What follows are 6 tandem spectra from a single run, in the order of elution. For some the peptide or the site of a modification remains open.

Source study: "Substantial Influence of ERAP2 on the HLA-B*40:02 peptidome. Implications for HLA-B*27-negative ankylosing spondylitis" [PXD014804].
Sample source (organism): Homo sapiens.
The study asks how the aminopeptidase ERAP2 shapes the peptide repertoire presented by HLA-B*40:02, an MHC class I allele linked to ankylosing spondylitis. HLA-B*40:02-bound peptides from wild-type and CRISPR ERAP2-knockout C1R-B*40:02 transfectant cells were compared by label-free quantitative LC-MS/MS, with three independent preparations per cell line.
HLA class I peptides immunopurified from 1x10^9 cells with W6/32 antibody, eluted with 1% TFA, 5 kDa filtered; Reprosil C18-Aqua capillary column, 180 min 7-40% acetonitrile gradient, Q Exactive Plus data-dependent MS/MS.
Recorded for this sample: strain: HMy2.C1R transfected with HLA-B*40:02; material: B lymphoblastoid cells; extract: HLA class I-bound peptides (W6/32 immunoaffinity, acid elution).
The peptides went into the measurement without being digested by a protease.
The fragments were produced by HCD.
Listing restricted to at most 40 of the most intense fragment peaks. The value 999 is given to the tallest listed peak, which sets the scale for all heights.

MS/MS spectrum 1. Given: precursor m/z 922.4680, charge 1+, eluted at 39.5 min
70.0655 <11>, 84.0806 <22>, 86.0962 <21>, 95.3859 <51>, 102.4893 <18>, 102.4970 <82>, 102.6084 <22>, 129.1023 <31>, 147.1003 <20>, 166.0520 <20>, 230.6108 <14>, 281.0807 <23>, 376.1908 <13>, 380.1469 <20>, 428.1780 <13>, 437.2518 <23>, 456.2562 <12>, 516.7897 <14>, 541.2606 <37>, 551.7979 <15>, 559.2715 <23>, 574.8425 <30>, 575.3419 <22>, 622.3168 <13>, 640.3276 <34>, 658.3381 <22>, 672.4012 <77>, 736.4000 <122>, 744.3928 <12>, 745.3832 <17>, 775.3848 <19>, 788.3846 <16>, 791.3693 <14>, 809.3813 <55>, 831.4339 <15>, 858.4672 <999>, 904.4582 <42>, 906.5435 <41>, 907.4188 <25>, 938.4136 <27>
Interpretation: GELRTSM(ox)L
How sure: 90%
Modifications: oxidation on M7; Mass error: +1.9 ppm; Cleavages seen: 3 of 7; Residues the ladder does not order: G1-E2, L3-R4, T5-M7
Interpreted peaks:
70.0655 <11> unknown, 84.0806 <22> unknown, 86.0962 <21> L/I immonium, 95.3859 <51> unknown, 102.4893 <18> unknown, 102.4970 <82> unknown, 102.6084 <22> unknown, 129.1023 <31> unknown, 147.1003 <20> unknown, 166.0520 <20> unknown, 230.6108 <14> unknown, 281.0807 <23> unknown, 376.1908 <13> unknown, 380.1469 <20> unknown, 428.1780 <13> unknown, 437.2518 <23> unknown, 456.2562 <12> b4, 516.7897 <14> unknown, 541.2606 <37> unknown, 551.7979 <15> unknown, 559.2715 <23> unknown, 574.8425 <30> unknown, 575.3419 <22> unknown, 622.3168 <13> unknown, 640.3276 <34> unknown, 658.3381 <22> unknown, 672.4012 <77> y6-CH4SO, 736.4000 <122> y6, 744.3928 <12> unknown, 745.3832 <17> unknown, 775.3848 <19> unknown, 788.3846 <16> unknown, 791.3693 <14> b7, 809.3813 <55> unknown, 831.4339 <15> unknown, 858.4672 <999> p-CH4SO, 904.4582 <42> p-H2O, 906.5435 <41> unknown, 907.4188 <25> unknown, 938.4136 <27> unknown

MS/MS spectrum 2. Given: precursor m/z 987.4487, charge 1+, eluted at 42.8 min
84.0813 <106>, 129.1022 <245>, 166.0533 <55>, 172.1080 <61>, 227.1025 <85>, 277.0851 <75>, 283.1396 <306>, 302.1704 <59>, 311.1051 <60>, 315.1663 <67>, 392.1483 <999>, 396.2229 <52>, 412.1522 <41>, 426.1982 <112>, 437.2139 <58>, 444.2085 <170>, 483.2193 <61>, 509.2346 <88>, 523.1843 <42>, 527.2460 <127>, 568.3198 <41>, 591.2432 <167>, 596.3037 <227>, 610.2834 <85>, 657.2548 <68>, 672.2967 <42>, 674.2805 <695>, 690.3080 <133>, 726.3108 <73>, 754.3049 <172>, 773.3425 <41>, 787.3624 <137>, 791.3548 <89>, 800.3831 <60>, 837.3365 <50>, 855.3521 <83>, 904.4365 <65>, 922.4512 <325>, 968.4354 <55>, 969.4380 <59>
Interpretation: AELPGQPEM(ox)
How sure: 99%
Modifications: oxidation on M9; Mass error: +3.6 ppm; Cleavages seen: 4 of 8; Residues the ladder does not order: A1-E2, P4-Q6, P7-E8
Interpreted peaks:
84.0813 <106> unknown, 129.1022 <245> unknown, 166.0533 <55> y1, 172.1080 <61> unknown, 227.1025 <85> PE internal, 277.0851 <75> y2-H2O, 283.1396 <306> PGQ internal, 302.1704 <59> unknown, 311.1051 <60> unknown, 315.1663 <67> unknown, 392.1483 <999> y3, 396.2229 <52> LPGQ internal, 412.1522 <41> unknown, 426.1982 <112> unknown, 437.2139 <58> unknown, 444.2085 <170> unknown, 483.2193 <61> unknown, 509.2346 <88> PGQPE internal, 523.1843 <42> unknown, 527.2460 <127> unknown, 568.3198 <41> unknown, 591.2432 <167> unknown, 596.3037 <227> b6, 610.2834 <85> y6-CH4SO, 657.2548 <68> y6-NH3, 672.2967 <42> unknown, 674.2805 <695> y6, 690.3080 <133> unknown, 726.3108 <73> unknown, 754.3049 <172> unknown, 773.3425 <41> unknown, 787.3624 <137> y7, 791.3548 <89> unknown, 800.3831 <60> unknown, 837.3365 <50> unknown, 855.3521 <83> unknown, 904.4365 <65> unknown, 922.4512 <325> unknown, 968.4354 <55> unknown, 969.4380 <59> p-H2O
Likely co-fragmented peptide: GEKEM(ox)YTL, 1+, precursor 986.45. Ions: b3 315.1663, b4 444.2085, b5 591.2432, b6 754.3049, y6 800.3831, b7 855.3521

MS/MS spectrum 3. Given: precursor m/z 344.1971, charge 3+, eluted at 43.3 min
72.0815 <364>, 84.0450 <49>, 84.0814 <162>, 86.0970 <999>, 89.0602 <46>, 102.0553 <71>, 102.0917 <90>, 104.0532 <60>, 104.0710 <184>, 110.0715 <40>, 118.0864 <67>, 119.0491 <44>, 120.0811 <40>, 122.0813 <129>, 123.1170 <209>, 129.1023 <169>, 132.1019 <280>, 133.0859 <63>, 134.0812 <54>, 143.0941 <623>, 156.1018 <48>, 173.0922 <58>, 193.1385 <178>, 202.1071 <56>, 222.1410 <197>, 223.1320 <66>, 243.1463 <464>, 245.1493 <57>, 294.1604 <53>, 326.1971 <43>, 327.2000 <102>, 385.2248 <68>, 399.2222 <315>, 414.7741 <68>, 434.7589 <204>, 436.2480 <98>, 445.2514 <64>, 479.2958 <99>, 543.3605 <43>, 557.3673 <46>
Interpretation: KEKEVDGLL
How sure: 60%
Interpreted peaks:
72.0815 <364> V immonium, 84.0450 <49> E-H2O immonium, 84.0814 <162> K-NH3 immonium, 86.0970 <999> L/I immonium, 89.0602 <46> unknown, 102.0553 <71> E immonium, 102.0917 <90> unknown, 104.0532 <60> unknown, 104.0710 <184> unknown, 110.0715 <40> unknown, 118.0864 <67> unknown, 119.0491 <44> unknown, 120.0811 <40> unknown, 122.0813 <129> unknown, 123.1170 <209> unknown, 129.1023 <169> unknown, 132.1019 <280> y1, 133.0859 <63> unknown, 134.0812 <54> unknown, 143.0941 <623> unknown, 156.1018 <48> unknown, 173.0922 <58> unknown, 193.1385 <178> unknown, 202.1071 <56> unknown, 222.1410 <197> unknown, 223.1320 <66> unknown, 243.1463 <464> unknown, 245.1493 <57> unknown, 294.1604 <53> unknown, 326.1971 <43> unknown, 327.2000 <102> unknown, 385.2248 <68> unknown, 399.2222 <315> y4-H2O, 414.7741 <68> unknown, 434.7589 <204> unknown, 436.2480 <98> unknown, 445.2514 <64> unknown, 479.2958 <99> unknown, 543.3605 <43> unknown, 557.3673 <46> unknown

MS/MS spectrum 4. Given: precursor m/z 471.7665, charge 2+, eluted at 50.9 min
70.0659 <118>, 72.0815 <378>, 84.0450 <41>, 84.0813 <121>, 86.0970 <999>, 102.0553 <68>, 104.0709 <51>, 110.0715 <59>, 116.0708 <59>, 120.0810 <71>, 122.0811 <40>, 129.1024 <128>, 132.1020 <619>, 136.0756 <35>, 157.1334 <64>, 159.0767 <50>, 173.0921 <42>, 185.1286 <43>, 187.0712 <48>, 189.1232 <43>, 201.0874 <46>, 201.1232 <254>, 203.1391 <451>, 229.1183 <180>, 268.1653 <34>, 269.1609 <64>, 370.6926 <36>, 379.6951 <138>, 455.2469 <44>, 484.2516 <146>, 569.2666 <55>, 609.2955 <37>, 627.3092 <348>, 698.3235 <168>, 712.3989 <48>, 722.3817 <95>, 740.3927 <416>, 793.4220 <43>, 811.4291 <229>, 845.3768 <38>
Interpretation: KEAGSPGLAL
How sure: 90%
Modifications: none; Mass error: +0.3 ppm; Cleavages seen: 3 of 9; Residues the ladder does not order: K1-G7
Interpreted peaks:
70.0659 <118> P immonium, 72.0815 <378> unknown, 84.0450 <41> E-H2O immonium, 84.0813 <121> K-NH3 immonium, 86.0970 <999> L/I immonium, 102.0553 <68> E immonium, 104.0709 <51> unknown, 110.0715 <59> unknown, 116.0708 <59> unknown, 120.0810 <71> unknown, 122.0811 <40> unknown, 129.1024 <128> unknown, 132.1020 <619> y1, 136.0756 <35> unknown, 157.1334 <64> unknown, 159.0767 <50> unknown, 173.0921 <42> EA-CO internal, 185.1286 <43> y2-H2O, 187.0712 <48> unknown, 189.1232 <43> unknown, 201.0874 <46> EA internal, 201.1232 <254> unknown, 203.1391 <451> y2, 229.1183 <180> unknown, 268.1653 <34> PGL internal, 269.1609 <64> unknown, 370.6926 <36> unknown, 379.6951 <138> unknown, 455.2469 <44> unknown, 484.2516 <146> unknown, 569.2666 <55> unknown, 609.2955 <37> b7-H2O, 627.3092 <348> b7, 698.3235 <168> unknown, 712.3989 <48> a8, 722.3817 <95> b8-H2O, 740.3927 <416> b8, 793.4220 <43> b9-H2O, 811.4291 <229> b9, 845.3768 <38> unknown

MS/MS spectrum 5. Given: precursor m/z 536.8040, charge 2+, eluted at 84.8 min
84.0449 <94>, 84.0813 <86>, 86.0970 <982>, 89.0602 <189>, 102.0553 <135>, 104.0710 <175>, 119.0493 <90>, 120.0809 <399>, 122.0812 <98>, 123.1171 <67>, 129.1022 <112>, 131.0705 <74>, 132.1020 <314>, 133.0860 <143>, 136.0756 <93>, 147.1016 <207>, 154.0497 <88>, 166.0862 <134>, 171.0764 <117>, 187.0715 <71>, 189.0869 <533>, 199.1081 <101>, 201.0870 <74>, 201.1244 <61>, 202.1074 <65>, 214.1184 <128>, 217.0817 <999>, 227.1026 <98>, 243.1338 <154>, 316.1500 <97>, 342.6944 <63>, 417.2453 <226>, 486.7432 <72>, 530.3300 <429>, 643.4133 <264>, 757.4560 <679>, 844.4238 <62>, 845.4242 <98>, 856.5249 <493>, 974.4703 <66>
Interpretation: SEVNLLREL
How sure: 99%
Modifications: none; Mass error: +1.0 ppm; Cleavages seen: 6 of 8; Residues the ladder does not order: S1-E2, R7-E8
Interpreted peaks:
84.0449 <94> E-H2O immonium, 84.0813 <86> unknown, 86.0970 <982> L/I immonium, 89.0602 <189> unknown, 102.0553 <135> E immonium, 104.0710 <175> unknown, 119.0493 <90> unknown, 120.0809 <399> unknown, 122.0812 <98> unknown, 123.1171 <67> unknown, 129.1022 <112> unknown, 131.0705 <74> unknown, 132.1020 <314> y1, 133.0860 <143> unknown, 136.0756 <93> unknown, 147.1016 <207> unknown, 154.0497 <88> unknown, 166.0862 <134> unknown, 171.0764 <117> unknown, 187.0715 <71> unknown, 189.0869 <533> a2, 199.1081 <101> unknown, 201.0870 <74> unknown, 201.1244 <61> unknown, 202.1074 <65> unknown, 214.1184 <128> VN internal, 217.0817 <999> b2, 227.1026 <98> unknown, 243.1338 <154> y2-H2O, 316.1500 <97> b3, 342.6944 <63> unknown, 417.2453 <226> y3, 486.7432 <72> unknown, 530.3300 <429> y4, 643.4133 <264> y5, 757.4560 <679> y6, 844.4238 <62> unknown, 845.4242 <98> unknown, 856.5249 <493> y7, 974.4703 <66> unknown

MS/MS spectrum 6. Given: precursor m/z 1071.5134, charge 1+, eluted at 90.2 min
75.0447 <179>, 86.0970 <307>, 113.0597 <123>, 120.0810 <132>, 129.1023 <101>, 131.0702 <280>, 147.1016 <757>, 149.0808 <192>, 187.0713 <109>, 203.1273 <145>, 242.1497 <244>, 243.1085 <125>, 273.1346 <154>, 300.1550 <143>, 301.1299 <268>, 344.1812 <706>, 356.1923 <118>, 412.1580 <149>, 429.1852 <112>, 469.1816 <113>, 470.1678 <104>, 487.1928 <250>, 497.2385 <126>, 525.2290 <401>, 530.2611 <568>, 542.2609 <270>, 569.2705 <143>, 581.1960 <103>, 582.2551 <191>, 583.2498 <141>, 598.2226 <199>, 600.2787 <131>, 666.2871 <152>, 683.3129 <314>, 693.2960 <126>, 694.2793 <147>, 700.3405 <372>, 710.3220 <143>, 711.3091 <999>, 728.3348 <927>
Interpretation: GELQNWPDL
How sure: 99%
Modifications: none; Mass error: +2.7 ppm; Cleavages seen: 4 of 8; Residues the ladder does not order: G1-E2, Q4-N5, P7-L9
Interpreted peaks:
75.0447 <179> unknown, 86.0970 <307> L/I immonium, 113.0597 <123> unknown, 120.0810 <132> unknown, 129.1023 <101> unknown, 131.0702 <280> unknown, 147.1016 <757> unknown, 149.0808 <192> unknown, 187.0713 <109> b2, 203.1273 <145> unknown, 242.1497 <244> LQ internal, 243.1085 <125> QN internal, 273.1346 <154> NW-CO internal, 300.1550 <143> b3, 301.1299 <268> NW internal, 344.1812 <706> y3, 356.1923 <118> LQN internal, 412.1580 <149> unknown, 429.1852 <112> QNW internal, 469.1816 <113> unknown, 470.1678 <104> unknown, 487.1928 <250> unknown, 497.2385 <126> unknown, 525.2290 <401> b5-NH3, 530.2611 <568> y4, 542.2609 <270> b5, 569.2705 <143> unknown, 581.1960 <103> unknown, 582.2551 <191> unknown, 583.2498 <141> unknown, 598.2226 <199> unknown, 600.2787 <131> unknown, 666.2871 <152> unknown, 683.3129 <314> unknown, 693.2960 <126> unknown, 694.2793 <147> unknown, 700.3405 <372> a6, 710.3220 <143> b6-H2O, 711.3091 <999> b6-NH3, 728.3348 <927> b6